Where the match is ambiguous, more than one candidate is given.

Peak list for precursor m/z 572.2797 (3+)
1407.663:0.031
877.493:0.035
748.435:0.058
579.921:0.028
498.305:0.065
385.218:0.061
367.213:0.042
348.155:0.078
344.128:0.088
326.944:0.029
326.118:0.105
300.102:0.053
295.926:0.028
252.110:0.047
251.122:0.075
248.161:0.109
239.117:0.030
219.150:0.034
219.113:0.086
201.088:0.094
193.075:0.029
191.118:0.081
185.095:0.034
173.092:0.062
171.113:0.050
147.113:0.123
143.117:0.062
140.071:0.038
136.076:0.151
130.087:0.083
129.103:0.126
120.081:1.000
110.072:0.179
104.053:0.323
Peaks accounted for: 104.053 M immonium, 110.072 H immonium, 120.081 F immonium, 129.103 y1-H2O, 130.087 y1-NH3, 147.113 y1, 173.092 internal AE-CO, 185.095 a2, 191.118 internal FA-CO, 201.088 internal AE, 219.113 internal FA, 248.161 y2, 326.118 b3-H2O, 344.128 b3, 348.155 internal FAE, 367.213 y3-H2O, 385.218 y3, 498.305 y4, 748.435 y6, 877.493 y7
Proposed sequence: [Gln->pyro-Glu]-QTMFAEFEHLIHTK
Confidence: high, 99%
Molecular formula: C79H115N19O22S | Calculated mass: 1713.8185 Da | Precursor error: -0.7 ppm | Bond coverage: 7 of 13 | Protein match: Oligopeptidase PepF (pepF, O31605) | Observed mass: 1713.817 Da

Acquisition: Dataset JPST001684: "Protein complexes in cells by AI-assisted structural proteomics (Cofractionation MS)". Species sampled: Bacillus subtilis subsp. subtilis str. 168. Conditions of this sample: strain: 168. The protein sample was treated with trypsin for digestion. The peptides were measured on Q Exactive.